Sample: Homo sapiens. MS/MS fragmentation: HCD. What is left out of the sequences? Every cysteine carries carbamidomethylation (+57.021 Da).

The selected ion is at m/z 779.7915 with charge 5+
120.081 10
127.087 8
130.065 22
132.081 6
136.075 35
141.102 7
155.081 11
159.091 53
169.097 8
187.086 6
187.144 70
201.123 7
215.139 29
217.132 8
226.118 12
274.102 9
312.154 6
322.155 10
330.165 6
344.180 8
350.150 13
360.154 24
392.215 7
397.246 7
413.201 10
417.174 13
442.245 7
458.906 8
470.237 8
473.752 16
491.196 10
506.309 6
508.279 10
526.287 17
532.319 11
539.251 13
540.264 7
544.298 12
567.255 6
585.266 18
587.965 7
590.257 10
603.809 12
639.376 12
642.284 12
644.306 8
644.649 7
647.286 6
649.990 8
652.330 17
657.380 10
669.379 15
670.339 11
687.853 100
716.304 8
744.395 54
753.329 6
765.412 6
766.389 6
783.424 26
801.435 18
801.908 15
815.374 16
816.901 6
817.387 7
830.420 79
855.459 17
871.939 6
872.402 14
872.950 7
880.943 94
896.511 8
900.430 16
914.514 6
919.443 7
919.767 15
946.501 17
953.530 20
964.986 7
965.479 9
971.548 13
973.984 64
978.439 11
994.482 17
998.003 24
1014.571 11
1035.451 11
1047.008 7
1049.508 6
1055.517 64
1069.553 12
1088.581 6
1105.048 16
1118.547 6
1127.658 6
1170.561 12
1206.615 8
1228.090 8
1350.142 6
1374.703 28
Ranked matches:
  TLESLLSGLGPAGPFDMVYWTGDIPAHDVWHQTRQ | fairly high, 90%
PTMs: none; Explained intensity: 63%; Taxon: Homo sapiens; Stretches of unproven order: T1-L2, S4-L5, S7-G8, P11-A12, P14-F15, P25-A26, H27-Q35
Identified fragments:
120.081 → imm F
136.075 → imm Y
159.091 → imm W
187.144 → a2
215.139 → b2
344.180 → b3
413.201 → b4-H2O
458.906 → y11 3+
526.287 → b5-H2O
544.298 → b5
603.809 → y9 2+
639.376 → b6-H2O
652.330 → y5-NH3
657.380 → b6
687.853 → y11 2+
744.395 → y12 2+
783.424 → b8-H2O
801.435 → b8
801.908 → y13 2+
830.420 → y14 2+
871.939 → y15-H2O 2+
872.402 → y15-NH3 2+
880.943 → y15 2+
896.511 → b9-H2O
900.430 → y22 3+
914.514 → b9
919.443 → y23 3+
953.530 → b10-H2O
964.986 → y16-H2O 2+
965.479 → y16-NH3 2+
971.548 → b10
973.984 → y16 2+
994.482 → y26 3+
1047.008 → y17-NH3 2+
1055.517 → y17 2+
1105.048 → y18 2+
1170.561 → y19 2+
1228.090 → y20 2+
1350.142 → y22 2+
1374.703 → y11